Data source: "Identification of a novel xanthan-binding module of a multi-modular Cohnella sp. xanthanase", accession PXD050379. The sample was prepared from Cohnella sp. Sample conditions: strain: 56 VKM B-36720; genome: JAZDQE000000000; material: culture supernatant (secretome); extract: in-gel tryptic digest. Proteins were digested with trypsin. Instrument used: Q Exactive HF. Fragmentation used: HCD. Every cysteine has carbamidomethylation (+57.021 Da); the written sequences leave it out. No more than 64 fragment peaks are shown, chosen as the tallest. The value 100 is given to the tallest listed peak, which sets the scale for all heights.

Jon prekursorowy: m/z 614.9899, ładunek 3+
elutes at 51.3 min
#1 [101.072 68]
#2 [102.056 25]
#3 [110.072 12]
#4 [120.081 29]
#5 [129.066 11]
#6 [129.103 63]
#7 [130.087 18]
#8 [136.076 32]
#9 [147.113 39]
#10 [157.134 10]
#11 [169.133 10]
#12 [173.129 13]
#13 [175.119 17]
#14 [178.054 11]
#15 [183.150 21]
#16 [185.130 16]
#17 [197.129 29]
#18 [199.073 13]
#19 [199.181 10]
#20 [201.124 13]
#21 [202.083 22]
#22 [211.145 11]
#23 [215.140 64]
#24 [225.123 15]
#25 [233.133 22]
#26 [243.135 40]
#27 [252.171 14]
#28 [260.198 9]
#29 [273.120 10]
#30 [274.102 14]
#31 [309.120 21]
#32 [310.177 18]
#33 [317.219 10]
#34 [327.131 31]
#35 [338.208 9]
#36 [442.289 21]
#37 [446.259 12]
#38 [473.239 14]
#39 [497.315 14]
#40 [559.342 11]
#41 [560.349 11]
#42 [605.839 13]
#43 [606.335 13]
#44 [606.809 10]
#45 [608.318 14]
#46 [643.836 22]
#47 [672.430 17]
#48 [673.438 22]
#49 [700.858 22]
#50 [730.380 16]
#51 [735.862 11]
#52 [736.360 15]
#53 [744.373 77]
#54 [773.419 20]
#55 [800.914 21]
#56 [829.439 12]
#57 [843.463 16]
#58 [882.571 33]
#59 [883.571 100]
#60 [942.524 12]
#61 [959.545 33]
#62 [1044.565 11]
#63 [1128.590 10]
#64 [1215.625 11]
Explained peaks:
102.056  a1
129.103  y1-H2O
130.087  y1-NH3
136.076  Y immonium
147.113  y1
215.140  a2
225.123  b2-H2O
243.135  b2
273.120  int. SNA
274.102  int. ASD
310.177  y2
338.208  b3-H2O
473.239  y3
608.318  y10 2+
643.836  y11 2+
700.858  y12 2+
735.862  y13-NH3 2+
736.360  y13-NH3 2+ isotope
744.373  y13 2+
800.914  y14 2+
829.439  y6
942.524  y7
1128.590  y9
1215.625  y10
Putative peptide: ELISNASDAIDKIYYK
Chance of being right: 99%
PTMs: none; Elemental formula: C83H131N19O28; Explained intensity: 43%; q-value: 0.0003; Observed mass: 1841.948 Da